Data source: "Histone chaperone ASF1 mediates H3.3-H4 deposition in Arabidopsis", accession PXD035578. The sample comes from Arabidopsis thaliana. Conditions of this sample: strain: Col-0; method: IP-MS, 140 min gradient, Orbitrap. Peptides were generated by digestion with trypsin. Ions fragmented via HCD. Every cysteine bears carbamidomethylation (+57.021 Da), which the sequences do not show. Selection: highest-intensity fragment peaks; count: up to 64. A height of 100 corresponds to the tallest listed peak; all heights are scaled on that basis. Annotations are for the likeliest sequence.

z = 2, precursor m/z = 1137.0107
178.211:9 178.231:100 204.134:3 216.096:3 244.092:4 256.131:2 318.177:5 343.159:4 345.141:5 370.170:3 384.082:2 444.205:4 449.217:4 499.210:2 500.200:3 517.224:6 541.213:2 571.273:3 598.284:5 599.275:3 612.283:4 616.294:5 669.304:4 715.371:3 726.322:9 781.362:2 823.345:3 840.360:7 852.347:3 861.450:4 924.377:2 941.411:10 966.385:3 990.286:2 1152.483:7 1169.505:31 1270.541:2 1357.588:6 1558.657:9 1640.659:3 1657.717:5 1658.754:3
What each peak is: 204.134 -> y2; 318.177 -> y3; 449.217 -> y4; 612.283 -> y5; 669.304 -> y6; 726.322 -> y7; 840.360 -> y8; 941.411 -> y9; 1169.505 -> y11; 1270.541 -> y12; 1357.588 -> y13; 1558.657 -> y15; 1657.717 -> y16; 517.224 -> b5; 616.294 -> b6; 715.371 -> b7; 823.345 -> y8-NH3; 924.377 -> y9-NH3; 1152.483 -> y11-NH3; 256.131 -> b3-H2O; 370.170 -> b4-H2O; 499.210 -> b5-H2O; 500.200 -> b5-NH3; 598.284 -> b6-H2O; 599.275 -> b6-NH3; 216.096 -> internal-TN; 244.092 -> internal-NE; 343.159 -> internal-NEV; 345.141 -> internal-TNE; 444.205 -> internal-TNEV
Peptide: ATTNEVVSNSTPMTNGGYMNGK
How sure: 99%
Modifications: none
Theoretical neutral mass: 2272.0100 Da
Bonds covered: 14 of 21
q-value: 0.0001
Residues whose order the peaks leave open: A1-E5, S8-N9, P12-M13, G21-K22